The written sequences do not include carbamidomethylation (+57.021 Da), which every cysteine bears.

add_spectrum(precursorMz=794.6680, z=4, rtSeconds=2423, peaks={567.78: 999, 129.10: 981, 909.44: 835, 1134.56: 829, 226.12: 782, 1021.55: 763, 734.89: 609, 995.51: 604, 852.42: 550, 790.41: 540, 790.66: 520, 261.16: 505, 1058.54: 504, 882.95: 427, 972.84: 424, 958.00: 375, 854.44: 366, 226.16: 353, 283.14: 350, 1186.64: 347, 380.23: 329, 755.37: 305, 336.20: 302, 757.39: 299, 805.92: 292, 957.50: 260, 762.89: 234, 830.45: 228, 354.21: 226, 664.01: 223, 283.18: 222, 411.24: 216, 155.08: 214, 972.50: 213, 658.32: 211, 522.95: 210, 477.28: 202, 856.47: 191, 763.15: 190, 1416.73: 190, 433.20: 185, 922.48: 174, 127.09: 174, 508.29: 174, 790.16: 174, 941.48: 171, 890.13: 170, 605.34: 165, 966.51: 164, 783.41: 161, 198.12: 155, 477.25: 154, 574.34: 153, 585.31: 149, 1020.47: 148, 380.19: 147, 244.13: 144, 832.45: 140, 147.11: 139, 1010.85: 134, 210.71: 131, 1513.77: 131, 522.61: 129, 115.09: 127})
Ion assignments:
147.11 → y1
261.16 → y2
433.20 → y4
658.32 → y6
755.37 → y7
852.42 → y8
909.44 → y9
1134.56 → y11
567.78 → y11++
1416.73 → y14
1513.77 → y15
757.39 → y15++
805.92 → y16++
854.44 → y17++
882.95 → y18++
995.51 → y20++
664.01 → y20+++
890.13 → y27+++
922.48 → y28+++
941.48 → y29+++
226.16 → b2
354.21 → b3
411.24 → b4
508.29 → b5
605.34 → b6
830.45 → b8
1058.54 → b11
1186.64 → b12
734.89 → b15++
783.41 → b16++
522.61 → b16+++
957.50 → b20++
1021.55 → b21++
972.50 → b30+++
129.10 → y1-H2O
244.13 → y2-NH3
1020.47 → y10-NH3
336.20 → b3-H2O
585.31 → b12-NH3++
790.16 → parent-H2O++++
790.41 → parent-NH3++++
127.09 → internal-GP-CO
155.08 → internal-GP
198.12 → internal-PQ-CO
226.12 → internal-PQ
283.14 → internal-PQG
283.18 → internal-PGK
380.19 → internal-PQGP
380.23 → internal-PPGK
477.25 → internal-PQGPP
477.28 → internal-PPPGK
574.34 → internal-PPPPGK
522.95 → b16+++ isotope
790.66 → parent-NH3++++ isotope
958.00 → b20++ isotope
972.84 → b30+++ isotope
Best match: KPQGPPPQGGNKPQGPPPPGKPQGPPPQGDNK (confidence 98%)
Backbone bonds with an ion: 22 of 31; From protein: Basic salivary proline-rich protein 2 (PRB2, P02812); Organism: Homo sapiens; Observed mass: 3174.643 Da

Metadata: The sample analysed here came from Homo sapiens. Conditions of this sample: material: stimulated saliva; extract: LysC and trypsin digest; method: nano-LC C18 reversed phase, Q Exactive HF, top12 DDA HCD. Fragment ions were generated by HCD.